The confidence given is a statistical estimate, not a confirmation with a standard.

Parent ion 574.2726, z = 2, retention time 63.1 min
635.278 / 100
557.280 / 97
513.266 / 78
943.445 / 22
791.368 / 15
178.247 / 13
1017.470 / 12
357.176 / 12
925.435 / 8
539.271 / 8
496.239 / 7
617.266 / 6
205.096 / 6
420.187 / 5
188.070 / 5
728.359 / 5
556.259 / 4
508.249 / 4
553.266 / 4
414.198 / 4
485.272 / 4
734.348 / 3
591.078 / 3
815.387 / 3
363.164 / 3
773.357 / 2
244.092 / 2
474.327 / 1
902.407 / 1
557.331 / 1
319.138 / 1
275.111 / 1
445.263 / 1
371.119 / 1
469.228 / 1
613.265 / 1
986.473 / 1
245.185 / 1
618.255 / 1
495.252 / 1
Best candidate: NELGVGGTSQW, probability 99%
Mods: none; Chemical formula: C49H74N14O18; Precursor mass error: +0.1 ppm; Intensity explained: 64%; Cleavages seen: 7 of 10; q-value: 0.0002; Taxon: Homo sapiens; Order not fixed by the main ion series: N1-E2, G6-T8
Fragment assignments:
y1 205.096
y3 420.187
y6 635.278
y7 734.348
y8 791.368
b2 244.092
b3 357.176
b4 414.198
b5 513.266
b8 728.359
b9 815.387
b10 943.445
y6-H2O 617.266
y6-NH3 618.255
y8-H2O 773.357
b5-H2O 495.252
b5-NH3 496.239
b6-NH3 553.266
b10-H2O 925.435
a5 485.272

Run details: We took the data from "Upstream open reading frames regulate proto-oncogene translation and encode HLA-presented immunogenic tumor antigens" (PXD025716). Sample organism: Homo sapiens. The sample: material: CD34-enriched hematopoietic progenitor cells from mobilized blood; clinical group: benign (no hematological malignancy); extract: HLA class I peptides (W6/32 immunoaffinity); method: nano-LC-MS/MS, Orbitrap Fusion Lumos, CID, positive. Proteolytic digestion was not part of the sample preparation. The peptide ions were fragmented by CID.